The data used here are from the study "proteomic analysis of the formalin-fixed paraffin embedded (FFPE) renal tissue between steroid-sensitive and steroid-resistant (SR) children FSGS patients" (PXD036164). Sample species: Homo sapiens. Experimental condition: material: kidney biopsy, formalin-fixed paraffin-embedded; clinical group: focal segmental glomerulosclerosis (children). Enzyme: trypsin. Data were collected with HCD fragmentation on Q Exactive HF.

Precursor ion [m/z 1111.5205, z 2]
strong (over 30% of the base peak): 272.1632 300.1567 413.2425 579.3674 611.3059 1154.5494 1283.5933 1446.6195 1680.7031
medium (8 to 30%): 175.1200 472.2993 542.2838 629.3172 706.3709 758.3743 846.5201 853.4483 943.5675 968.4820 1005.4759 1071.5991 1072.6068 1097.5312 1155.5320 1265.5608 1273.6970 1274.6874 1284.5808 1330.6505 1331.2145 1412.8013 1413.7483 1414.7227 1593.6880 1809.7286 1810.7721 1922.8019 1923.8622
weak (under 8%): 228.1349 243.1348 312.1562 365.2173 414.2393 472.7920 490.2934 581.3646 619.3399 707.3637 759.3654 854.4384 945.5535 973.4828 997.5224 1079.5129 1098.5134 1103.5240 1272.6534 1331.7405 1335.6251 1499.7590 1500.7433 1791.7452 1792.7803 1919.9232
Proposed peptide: (cam)-IEIESFYEGEDFSETLTR - 0.75
Explained peaks: y1 = 175.1200 | int. EI = 243.1348 | a2 = 272.1632 | b2 = 300.1567 | b3 = 413.2425 | y4 = 490.2934 | b4 = 542.2838 | b5-H2O = 611.3059 | y5 = 619.3399 | b5 = 629.3172 | y6 = 706.3709 | b6-H2O = 758.3743 | y7 = 853.4483 | y8 = 968.4820 | y9-H2O = 1079.5129 | y9 = 1097.5312 | y10 = 1154.5494 | y11-H2O = 1265.5608 | y11 = 1283.5933 | y12 = 1446.6195 | y13 = 1593.6880 | y15-H2O = 1791.7452 | y15-NH3 = 1792.7803